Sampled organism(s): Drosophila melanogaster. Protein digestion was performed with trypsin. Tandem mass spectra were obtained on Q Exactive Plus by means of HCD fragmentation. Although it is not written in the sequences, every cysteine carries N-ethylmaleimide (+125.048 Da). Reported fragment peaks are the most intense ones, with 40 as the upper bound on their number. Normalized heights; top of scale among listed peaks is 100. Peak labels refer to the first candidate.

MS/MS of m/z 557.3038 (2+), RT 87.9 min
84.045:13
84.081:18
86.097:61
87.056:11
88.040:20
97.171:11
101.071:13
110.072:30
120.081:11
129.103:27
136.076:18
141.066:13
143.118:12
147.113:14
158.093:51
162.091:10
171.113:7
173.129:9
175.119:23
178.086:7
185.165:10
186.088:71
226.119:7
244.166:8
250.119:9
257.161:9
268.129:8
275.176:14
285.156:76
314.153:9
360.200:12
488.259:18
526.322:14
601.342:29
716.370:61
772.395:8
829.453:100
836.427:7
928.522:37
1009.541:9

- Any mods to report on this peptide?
  No, there is none to report.

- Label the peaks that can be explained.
  - 175.12: y1
- 360.20: y3
- 488.26: y4
- 601.34: y5
- 716.37: y6
- 829.45: y7
- 928.52: y8
- 186.09: b2
- 285.16: b3
- 268.13: b3-NH3
- 87.06: a1
- 158.09: a2
- 257.16: a3
- 143.12: AV-CO internal
- 171.11: AV internal
- 84.05: immonium Q-NH3
- 86.10: immonium L/I
- 88.04: immonium D
- 101.07: immonium Q

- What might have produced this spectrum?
  NAVLDIQANR 99%

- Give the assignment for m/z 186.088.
  Ion: b2. m/z: 186.088. Corresponds to the first 2 residues (NA), charge 1+.

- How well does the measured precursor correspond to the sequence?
  m/z calculated: 557.3042. Resulting error: -0.7 ppm.

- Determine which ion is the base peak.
  The peak at m/z 829.453 belongs to y7, i.e. the last 7 residues (LDIQANR), charge 1+.

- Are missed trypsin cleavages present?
  Count: 0.